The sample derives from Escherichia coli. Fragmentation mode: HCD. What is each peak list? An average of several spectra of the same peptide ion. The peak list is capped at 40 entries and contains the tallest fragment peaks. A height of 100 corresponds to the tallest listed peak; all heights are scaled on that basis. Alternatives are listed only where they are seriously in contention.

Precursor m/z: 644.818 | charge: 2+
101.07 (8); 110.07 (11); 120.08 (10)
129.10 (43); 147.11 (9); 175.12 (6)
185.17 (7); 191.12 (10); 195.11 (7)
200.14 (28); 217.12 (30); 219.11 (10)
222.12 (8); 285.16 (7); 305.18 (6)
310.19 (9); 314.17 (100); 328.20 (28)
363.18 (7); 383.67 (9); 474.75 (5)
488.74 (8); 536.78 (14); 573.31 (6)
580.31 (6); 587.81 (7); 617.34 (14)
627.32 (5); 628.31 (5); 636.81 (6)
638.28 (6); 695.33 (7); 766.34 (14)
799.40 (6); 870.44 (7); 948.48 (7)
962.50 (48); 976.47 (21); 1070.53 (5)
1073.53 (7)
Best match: AFAEATESLHGR, probability 0.90
Modified residues: none | Molecular formula: C55H85N17O19 | Monoisotopic mass: 1287.6208 Da | Explained intensity: 12% | From protein: Negative modulator of initiation of replication (seqA, P0AFY8) | Location: 105-116 | Organism: Escherichia coli | Order not fixed by the main ion series: A1-F2, A3-E4, T6-G11
Annotation:
ion	m/z
y1	175.12
y7	799.40
y8	870.44
y10	1070.53
b2	219.11
a2	191.12
H immonium	110.07
F immonium	120.08